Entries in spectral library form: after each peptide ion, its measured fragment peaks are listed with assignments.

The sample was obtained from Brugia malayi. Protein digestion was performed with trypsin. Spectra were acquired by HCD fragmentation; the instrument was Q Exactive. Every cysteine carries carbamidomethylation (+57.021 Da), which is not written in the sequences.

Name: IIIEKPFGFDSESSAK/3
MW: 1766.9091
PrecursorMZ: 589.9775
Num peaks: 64
101.071 7
102.055 7 immonium E
110.071 15
115.087 3
120.081 33 immonium F
129.102 100 y1-H2O
130.086 11 y1-NH3
136.075 13
141.102 3
143.081 4
143.118 3
147.112 15 y1
169.133 6
171.076 3
173.128 3
175.119 5
177.102 5 int(FG-CO)
179.048 4
187.107 4
189.087 3 int(SE-CO)
197.128 6
199.108 3
199.180 75 a2
200.139 3 y2-H2O
201.123 4 y2-NH3
204.134 5
205.097 4 int(FG)
215.139 10 int(IE-CO)
217.082 6 int(SE)
217.133 15 int(PF-CO)
218.149 6 y2
219.080 3
222.123 4
227.102 3
227.175 22 b2
240.134 24 int(EK-H2O)
243.133 7 int(IE)
245.128 8 int(PF)
258.144 4 int(EK)
267.108 3
276.101 10
302.149 7 int(PFG)
305.181 5 y3
392.213 8 y4
421.221 4
564.245 6 int(PFGFD)
586.264 4 y11²⁺
597.226 4
608.287 7 y6
629.397 3
650.312 7 y12²⁺
696.293 9
697.307 4
705.828 3 y13-H2O²⁺
714.833 6 y13²⁺
723.316 5 y7
758.294 12
771.376 41 y14²⁺
827.917 8 y15²⁺
828.422 9 y15²⁺ iso1
845.471 4
927.404 8 y9
1074.469 5 y10
1171.525 29 y11
Posterior probability: 0.99

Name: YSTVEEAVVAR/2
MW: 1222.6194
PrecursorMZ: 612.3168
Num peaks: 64
101.071 4
102.055 6 immonium E
110.071 4
112.087 3 immonium R-NH3
116.070 6
119.049 8
120.080 11
127.086 6
129.102 9
130.086 5
136.075 100 immonium Y
143.117 6 int(AV-CO)
147.112 5
155.117 8
158.092 9 y1-NH3
171.076 6
171.112 7 int(AV)
173.091 5 int(EA-CO)
173.128 22 int(TV-CO)
175.118 23 y1
178.085 12
183.112 8 int(TV-H2O)
201.086 7 int(EA)
201.123 16 int(TV)
205.096 7
216.065 5
223.107 19 a2
224.138 5
229.117 8 int(VE)
229.128 8 y2-NH3
231.096 4 int(EE-CO)
233.091 16 b2-H2O
235.143 6
241.081 6 int(EE-H2O)
246.155 8 y2
251.101 11 b2
259.091 7 int(EE)
270.143 4
270.180 4 int(AVV)
284.122 3
300.154 4 int(EAV)
312.117 6 int(EEA-H2O)
316.128 13
328.197 5 y3-NH3
330.128 10 int(EEA)
334.138 24 b3-H2O
345.223 14 y3
383.189 3
420.712 6
429.196 6 int(VEEA)
433.205 4 b4-H2O
444.291 11 y4
469.236 8
478.262 10 y9-H2O²⁺
515.328 25 y5
626.359 4 y6-H2O
644.369 29 y6
743.364 5
755.399 6 y7-H2O
773.411 63 y7
872.479 23 y8
937.467 4
973.527 19 y9
1060.557 10 y10
Posterior probability: 0.99

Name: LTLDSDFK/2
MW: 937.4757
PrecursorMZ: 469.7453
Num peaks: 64
101.071 7
102.055 5
104.053 8
110.071 15
115.086 4
119.049 4
120.081 58 immonium F
125.107 13
129.102 53 y1-H2O
130.065 7
130.086 33 y1-NH3
132.081 4
136.075 38
142.122 50
143.118 9
147.113 45 y1
152.107 29
156.076 5
157.061 4
158.092 4
159.091 13
167.081 7
169.133 16
170.060 4
175.071 6 int(DS-CO)
175.119 12
183.113 7
185.055 13 int(DS-H2O)
185.092 5
187.107 4
187.144 100 a2
192.102 8
197.128 24 b2-H2O
199.180 6
201.123 9 int(LD-CO)
203.066 9 int(DS)
215.139 46 b2
229.118 15 int(LD)
235.107 9
237.123 5
276.170 8 y2-H2O
288.202 4
294.181 68 y2
300.082 15 int(DSD-H2O)
318.092 14 int(DSD)
330.164 5 int(TLD)
333.176 4
409.207 6 y3
413.164 5
419.242 4
431.177 11 int(LDSD)
460.739 6 precursor-H2O²⁺
465.160 4 int(DSDF)
496.239 24 y4
532.225 4
548.287 4
593.255 4 y5-H2O
603.289 6
611.266 35 y5
672.426 4
679.328 4
724.350 83 y6
825.398 46 y7
835.383 7
Posterior probability: 0.99